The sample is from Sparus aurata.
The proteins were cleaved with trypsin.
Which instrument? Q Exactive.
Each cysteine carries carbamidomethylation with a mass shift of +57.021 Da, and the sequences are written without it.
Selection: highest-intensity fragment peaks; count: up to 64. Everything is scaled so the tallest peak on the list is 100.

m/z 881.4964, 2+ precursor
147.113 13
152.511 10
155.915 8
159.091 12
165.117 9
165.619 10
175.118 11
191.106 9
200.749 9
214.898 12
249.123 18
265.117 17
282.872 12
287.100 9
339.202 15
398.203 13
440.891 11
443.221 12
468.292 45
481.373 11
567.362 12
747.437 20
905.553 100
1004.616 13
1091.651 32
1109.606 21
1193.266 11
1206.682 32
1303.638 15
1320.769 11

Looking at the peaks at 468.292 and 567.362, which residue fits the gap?
The distance between the peaks is 99.070, which fits the residue mass of valine (V), 99.068.

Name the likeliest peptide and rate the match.
1. LGGTNLDSVPLQVPVPR	near certain, 99%

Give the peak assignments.
y_8 at 905.553, y_4 at 468.292, y_10 at 1091.651, y_11 at 1206.682, int PLQ at 339.202, y_9 at 1004.616, b_5 at 443.221, y_5 at 567.362, y_1 at 175.118

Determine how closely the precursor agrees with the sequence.
-0.1 ppm, based on a calculated m/z of 881.4965.